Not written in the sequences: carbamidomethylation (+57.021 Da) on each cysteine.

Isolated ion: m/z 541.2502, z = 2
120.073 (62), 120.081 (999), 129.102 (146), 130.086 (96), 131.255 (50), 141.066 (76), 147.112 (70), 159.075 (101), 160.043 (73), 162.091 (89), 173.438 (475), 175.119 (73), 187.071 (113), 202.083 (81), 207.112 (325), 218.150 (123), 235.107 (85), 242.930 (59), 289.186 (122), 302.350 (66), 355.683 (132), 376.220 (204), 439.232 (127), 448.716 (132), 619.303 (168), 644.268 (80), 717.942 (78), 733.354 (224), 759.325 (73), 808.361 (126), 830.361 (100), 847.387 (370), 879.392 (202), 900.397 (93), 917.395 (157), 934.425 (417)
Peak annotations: y1 +K = 147.112, y2 +A = 218.150, y3 +A = 289.186, y4 +S = 376.220, y6 +NE = 619.303, y7 +N = 733.354, y8 +N = 847.387, y9 +S = 934.425, b2 +FS = 235.107, y1-H2O = 129.102, y1-NH3 = 130.086, y8-NH3 = 830.361, y9-NH3 = 917.395, a2 = 207.112, internal SA-H2O = 141.066, internal SA = 159.075, internal SN = 202.083, F immonium = 120.081
Peptide call: FSNNNESAAK
Certainty: 0.99
Competing matches: -
Molecular formula: C44H68N14O18; Share of listed intensity explained: 65%; Backbone bonds with an ion: 8 of 9; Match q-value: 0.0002; Species: Mus musculus; Residues whose order the peaks leave open: N5-E6

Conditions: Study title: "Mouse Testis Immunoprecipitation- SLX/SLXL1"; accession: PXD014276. Species sampled: Mus musculus. Experimental condition: material: testis lysate; treatment: SLX/SLXL1 antibody immunoprecipitation. Proteins were subjected to digestion with trypsin. Fragmentation by HCD.